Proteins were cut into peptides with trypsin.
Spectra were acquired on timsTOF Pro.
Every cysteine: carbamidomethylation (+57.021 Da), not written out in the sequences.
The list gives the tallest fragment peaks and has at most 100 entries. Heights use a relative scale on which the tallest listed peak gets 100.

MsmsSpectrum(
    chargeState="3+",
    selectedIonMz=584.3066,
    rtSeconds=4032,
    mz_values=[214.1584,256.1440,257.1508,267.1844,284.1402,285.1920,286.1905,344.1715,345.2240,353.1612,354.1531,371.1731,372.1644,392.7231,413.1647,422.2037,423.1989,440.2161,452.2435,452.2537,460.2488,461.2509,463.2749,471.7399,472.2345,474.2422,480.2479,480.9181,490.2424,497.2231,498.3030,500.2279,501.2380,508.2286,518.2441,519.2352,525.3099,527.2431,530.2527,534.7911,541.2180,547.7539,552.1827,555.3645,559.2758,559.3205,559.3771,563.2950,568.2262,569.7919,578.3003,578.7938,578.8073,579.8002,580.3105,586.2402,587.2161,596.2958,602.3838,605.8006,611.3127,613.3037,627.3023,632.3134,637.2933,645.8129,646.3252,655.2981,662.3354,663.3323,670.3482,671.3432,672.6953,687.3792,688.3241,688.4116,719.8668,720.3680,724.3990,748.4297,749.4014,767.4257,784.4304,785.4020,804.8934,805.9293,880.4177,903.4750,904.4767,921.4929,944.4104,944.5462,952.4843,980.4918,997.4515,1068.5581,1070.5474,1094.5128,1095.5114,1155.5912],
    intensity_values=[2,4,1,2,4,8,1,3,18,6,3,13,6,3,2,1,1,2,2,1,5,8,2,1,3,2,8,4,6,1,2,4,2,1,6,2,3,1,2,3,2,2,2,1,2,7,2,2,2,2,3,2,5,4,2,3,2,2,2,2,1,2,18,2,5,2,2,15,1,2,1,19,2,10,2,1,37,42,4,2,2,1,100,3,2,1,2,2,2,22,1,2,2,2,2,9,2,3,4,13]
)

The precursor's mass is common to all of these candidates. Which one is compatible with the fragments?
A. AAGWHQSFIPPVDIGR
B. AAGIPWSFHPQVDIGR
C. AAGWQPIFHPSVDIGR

B = AAGIPWSFHPQVDIGR. b and y ions that find a matching peak: 4 for A, 15 for B and 4 for C.

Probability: 99%
Assignments: y3 at 345.22, y4 at 460.25, y5 at 559.32, y6 at 687.38, y7 at 784.43, y7^2+ at 392.72, y8 at 921.49, y8^2+ at 461.25, y9 at 1068.56, y9^2+ at 534.79, y10 at 1155.59, y10^2+ at 578.30, y11^2+ at 671.34, y12^2+ at 719.87, b12^2+ at 646.33, y6-17 at 670.35, y8-18 at 903.48, y8-17 at 904.48, y8-18^2+ at 452.24, y10-17^2+ at 569.79, y11-18^2+ at 662.34, internal-PW-28 at 256.14, internal-PW at 284.14, internal-PWS-18 at 353.16, internal-PWS at 371.17, internal-SFH at 372.16, internal-PQVD at 440.22, internal-PWSF at 518.24, internal-PWSFH at 655.30, y12^2+ isotope at 720.37